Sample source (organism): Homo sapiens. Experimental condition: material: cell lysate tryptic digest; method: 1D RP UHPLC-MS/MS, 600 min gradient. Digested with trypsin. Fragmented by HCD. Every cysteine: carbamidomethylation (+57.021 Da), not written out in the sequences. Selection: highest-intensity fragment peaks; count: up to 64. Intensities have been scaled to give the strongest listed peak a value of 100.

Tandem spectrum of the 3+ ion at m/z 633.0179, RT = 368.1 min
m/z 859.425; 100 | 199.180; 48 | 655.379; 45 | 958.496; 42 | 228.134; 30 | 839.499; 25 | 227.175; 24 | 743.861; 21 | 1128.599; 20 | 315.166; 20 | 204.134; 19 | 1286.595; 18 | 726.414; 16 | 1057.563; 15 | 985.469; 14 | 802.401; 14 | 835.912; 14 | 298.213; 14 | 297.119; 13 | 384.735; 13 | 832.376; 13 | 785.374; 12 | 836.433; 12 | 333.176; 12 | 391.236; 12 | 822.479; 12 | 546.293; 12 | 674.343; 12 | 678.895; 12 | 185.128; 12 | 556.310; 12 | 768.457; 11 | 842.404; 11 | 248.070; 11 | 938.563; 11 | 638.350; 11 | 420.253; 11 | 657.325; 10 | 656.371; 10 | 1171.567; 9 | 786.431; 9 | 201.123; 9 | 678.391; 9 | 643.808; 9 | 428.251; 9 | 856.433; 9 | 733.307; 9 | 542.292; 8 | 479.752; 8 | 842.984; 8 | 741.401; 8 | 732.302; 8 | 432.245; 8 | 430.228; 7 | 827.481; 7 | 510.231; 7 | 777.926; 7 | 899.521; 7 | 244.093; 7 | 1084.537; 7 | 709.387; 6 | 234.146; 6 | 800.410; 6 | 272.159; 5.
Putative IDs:
1. INISQVIAVVGQQNVEGK at M+1 | probable
Modified residues: none
Matched intensity: 54%
Bond coverage: 14 of 17
Residues whose order the peaks leave open: I1-N2, I3-S4, G17-K18
Labelled peaks: int. IA = 185.128 | int. IS = 201.123 | y2 = 204.134 | b2 = 228.134 | y3-H2O = 315.166 | y3 = 333.176 | b4 = 428.251 | y4 = 432.245 | y9++ = 479.752 | y5 = 546.293 | b5 = 556.310 | b6-NH3 = 638.350 | b6 = 655.379 | y6-NH3 = 657.325 | y6 = 674.343 | b7 = 768.457 | y7-NH3 = 785.374 | y7 = 802.401 | b8-NH3 = 822.479 | b8 = 839.499 | y8-NH3 = 842.404 | y8 = 859.425 | b9 = 938.563 | y9 = 958.496 | y10 = 1057.563 | y11 = 1128.599